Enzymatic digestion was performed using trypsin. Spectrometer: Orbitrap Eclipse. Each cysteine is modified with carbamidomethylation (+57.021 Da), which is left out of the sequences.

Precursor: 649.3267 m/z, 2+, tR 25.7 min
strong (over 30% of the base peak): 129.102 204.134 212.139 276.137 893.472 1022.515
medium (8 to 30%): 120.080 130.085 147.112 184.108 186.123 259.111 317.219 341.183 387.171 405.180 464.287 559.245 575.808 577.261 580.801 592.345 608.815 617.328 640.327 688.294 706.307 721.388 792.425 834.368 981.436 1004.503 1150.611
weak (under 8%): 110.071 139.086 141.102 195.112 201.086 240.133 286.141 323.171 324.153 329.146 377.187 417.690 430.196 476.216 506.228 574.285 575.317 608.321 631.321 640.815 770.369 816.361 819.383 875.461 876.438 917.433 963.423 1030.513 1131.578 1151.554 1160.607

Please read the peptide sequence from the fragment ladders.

Given a precursor m/z of 649.3267 and a charge of 2+, the neutral mass equals 1296.639 Da.

The y-ion series, read from the C-terminus, with a start of 19.018 (water plus a proton):
y1 147.112: +128.094 = K
y2 204.134: +57.022 = G
y3 317.219: +113.085 = L/I
y4 464.287: +147.068 = F
y5 592.345: +128.058 = Q
y6 721.388: +129.043 = E
y7 792.425: +71.037 = A
y8 893.472: +101.047 = T
y9 1022.515: +129.043 = E
y10 1150.611: +128.096 = K
Gap from the last y ion to MH+: 147.04 = M(+15.99)

b series, N-terminal end first, starting from the mass of a proton (1.007):
b2 276.137: +275.130 = maybe F + Q, or K + M(+15.99); order not shown
b3 405.180: +129.043 = E
b4 506.228: +101.048 = T
b5 577.261: +71.033 = A
b6 706.307: +129.046 = E
b7 834.368: +128.061 = Q
b8 981.436: +147.068 = F
From the end of the b ladder to the whole peptide (MH+, less water): 298.20 = a gap (residues unknown)

The match is M[Oxidation]KETAEQFLGK (calculated mass 1296.638 Da). Note that the steps do not separate L from I.

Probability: 99%
What each peak is:
120.080 → immonium F
129.102 → y1-18
130.085 → y1-17
147.112 → y1
186.123 → y2-18
201.086 → int(AE)
204.134 → y2
212.139 → b2-64
259.111 → b2-17
276.137 → b2
317.219 → y3
329.146 → int(AEQ)
341.183 → b3-64
377.187 → a3
387.171 → b3-18
405.180 → b3
417.690 → b7^2
430.196 → int(TAEQ)
464.287 → y4
476.216 → int(AEQF)
506.228 → b4
575.317 → y5-17
575.808 → y10^2
577.261 → b5
592.345 → y5
617.328 → precursor-64^2
640.327 → precursor-18^2
640.815 → precursor-17^2
688.294 → b6-18
706.307 → b6
721.388 → y6
770.369 → b7-64
792.425 → y7
816.361 → b7-18
834.368 → b7
875.461 → y8-18
876.438 → y8-17
893.472 → y8
917.433 → b8-64
963.423 → b8-18
981.436 → b8
1004.503 → y9-18
1022.515 → y9
1030.513 → b9-64
1150.611 → y10